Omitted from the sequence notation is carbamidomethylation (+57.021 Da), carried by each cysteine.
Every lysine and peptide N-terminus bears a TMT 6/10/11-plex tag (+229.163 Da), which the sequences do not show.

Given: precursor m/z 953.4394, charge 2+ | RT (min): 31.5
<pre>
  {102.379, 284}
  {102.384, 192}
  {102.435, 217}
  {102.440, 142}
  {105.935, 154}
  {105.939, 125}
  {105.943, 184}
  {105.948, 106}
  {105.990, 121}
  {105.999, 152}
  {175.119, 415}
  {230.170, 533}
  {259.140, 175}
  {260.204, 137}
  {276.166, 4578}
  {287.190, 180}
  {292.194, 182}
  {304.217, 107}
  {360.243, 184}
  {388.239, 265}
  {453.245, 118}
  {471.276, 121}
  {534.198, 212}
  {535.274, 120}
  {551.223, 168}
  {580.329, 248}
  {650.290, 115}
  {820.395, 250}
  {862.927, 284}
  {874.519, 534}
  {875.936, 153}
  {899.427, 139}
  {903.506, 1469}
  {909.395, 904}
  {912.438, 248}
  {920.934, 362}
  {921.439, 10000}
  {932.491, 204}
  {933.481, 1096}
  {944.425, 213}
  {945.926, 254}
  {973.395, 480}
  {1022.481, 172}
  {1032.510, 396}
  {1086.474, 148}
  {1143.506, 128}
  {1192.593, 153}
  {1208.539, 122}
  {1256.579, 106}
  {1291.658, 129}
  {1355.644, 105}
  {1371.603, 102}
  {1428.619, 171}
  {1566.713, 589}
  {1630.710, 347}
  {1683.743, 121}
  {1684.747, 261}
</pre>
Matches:
  GTM[Oxidation]YCDIGLVCDTR: 0.99
Chemical formula: C75[13C]4H129N20[15N]O27S3 | Monoisotopic mass: 1904.8633 Da | Precursor mass error: +0.5 ppm | Matched intensity: 75% | Backbone bonds with an ion: 11 of 13 | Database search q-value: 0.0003 | Protein: N-acetyl-gamma-glutamyl-phosphate reductase (argC, A0A6P1ZKI7) | Protein's organism: Oceanidesulfovibrio marinus | Order taken from the database: C5-D6, C11-D12
Marked peaks:
921.44	precursor-CH4SO^2
276.17	y2
933.48	y8
909.40	b6-CH4SO
1566.71	b12-CH4SO
230.17	whole tag
973.40	b6
175.12	y1
1630.71	b12
388.24	b2
820.40	y7
944.43	precursor-H2O^2
534.20	y4-NH3
360.24	a2
287.19	b1
259.14	y2-NH3
1022.48	b7-CH4SO
551.22	y4
1086.47	b7
1291.66	b10-CH4SO
1143.51	b8
1208.54	y10
471.28	b3-CH4SO
535.27	b3
650.29	y5
1256.58	b9
1355.64	b10
1371.60	y11

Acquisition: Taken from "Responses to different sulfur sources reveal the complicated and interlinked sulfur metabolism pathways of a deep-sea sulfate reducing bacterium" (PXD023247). Source species: Oceanidesulfovibrio marinus. The sample: run type: fraction series; strain: CS1; material: cells. The peptides result from digestion with trypsin. The measurements used Q Exactive Plus as the mass spectrometer and HCD for fragmentation.